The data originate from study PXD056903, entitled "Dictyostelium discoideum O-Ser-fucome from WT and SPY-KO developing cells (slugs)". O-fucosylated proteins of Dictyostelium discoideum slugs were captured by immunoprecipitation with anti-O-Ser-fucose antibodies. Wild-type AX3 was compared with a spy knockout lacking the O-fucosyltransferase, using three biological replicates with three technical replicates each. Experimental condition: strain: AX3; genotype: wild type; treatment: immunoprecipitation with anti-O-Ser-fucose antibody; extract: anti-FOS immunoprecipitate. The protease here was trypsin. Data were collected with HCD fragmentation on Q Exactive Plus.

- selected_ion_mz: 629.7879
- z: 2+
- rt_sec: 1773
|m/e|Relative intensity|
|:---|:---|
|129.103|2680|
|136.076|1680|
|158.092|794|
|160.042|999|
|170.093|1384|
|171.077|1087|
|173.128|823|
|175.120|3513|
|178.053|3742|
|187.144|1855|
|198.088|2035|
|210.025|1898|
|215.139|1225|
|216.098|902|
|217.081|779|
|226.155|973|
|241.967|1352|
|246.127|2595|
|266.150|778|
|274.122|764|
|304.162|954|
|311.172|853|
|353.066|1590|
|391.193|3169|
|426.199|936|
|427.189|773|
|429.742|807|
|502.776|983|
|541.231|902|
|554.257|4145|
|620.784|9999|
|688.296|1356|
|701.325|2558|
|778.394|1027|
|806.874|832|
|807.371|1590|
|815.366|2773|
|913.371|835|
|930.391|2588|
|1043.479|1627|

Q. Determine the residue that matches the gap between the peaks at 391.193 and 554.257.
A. Here the gap is 163.064, a match for tyrosine (Y) with its residue mass of 163.063.

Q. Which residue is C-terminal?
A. It is arginine (R).

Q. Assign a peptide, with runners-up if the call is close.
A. QSLDNFYSER [firm, 99%]

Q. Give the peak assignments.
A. y1 at 175.12, y2 at 304.16, y3 at 391.19, y4 at 554.26, y5 at 701.33, y6 at 815.37, y7 at 930.39, y8 at 1043.48, b2 at 216.10, y1-NH3 at 158.09, y7-NH3 at 913.37, b2-H2O at 198.09, b3-H2O at 311.17, b4-H2O at 426.20, b5-NH3 at 541.23, b6-NH3 at 688.30, p-H2O^2+ at 620.78, SE internal at 217.08, immonium Y at 136.08